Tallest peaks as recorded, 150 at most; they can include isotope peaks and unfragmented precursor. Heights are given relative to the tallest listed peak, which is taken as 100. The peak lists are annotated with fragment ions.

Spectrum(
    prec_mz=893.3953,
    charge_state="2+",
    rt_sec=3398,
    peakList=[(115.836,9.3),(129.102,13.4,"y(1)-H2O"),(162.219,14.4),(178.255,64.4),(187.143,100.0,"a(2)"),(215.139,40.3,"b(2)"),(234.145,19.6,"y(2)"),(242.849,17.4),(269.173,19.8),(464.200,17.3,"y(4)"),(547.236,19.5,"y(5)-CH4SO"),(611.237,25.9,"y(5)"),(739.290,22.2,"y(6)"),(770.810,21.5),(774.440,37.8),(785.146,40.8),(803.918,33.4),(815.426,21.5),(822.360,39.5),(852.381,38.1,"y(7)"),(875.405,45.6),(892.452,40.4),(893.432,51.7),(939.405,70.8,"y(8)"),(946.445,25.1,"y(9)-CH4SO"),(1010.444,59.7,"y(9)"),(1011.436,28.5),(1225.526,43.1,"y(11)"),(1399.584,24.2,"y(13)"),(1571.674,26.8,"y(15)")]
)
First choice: TLGDSSSQASLQM(ox)DDSK - 99%
Mods: oxidation on M13
Calculated monoisotopic mass: 1784.7734 Da
Mass error: +1.5 ppm
Backbone bonds with an ion: 10 of 16
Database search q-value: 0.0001
Order not fixed by the main ion series: T1-L2, G3-D4, S7-Q8, S16-K17

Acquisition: Sample details: organism: Saccharomyces cerevisiae. For digestion, trypsin was used. Frag. method: HCD.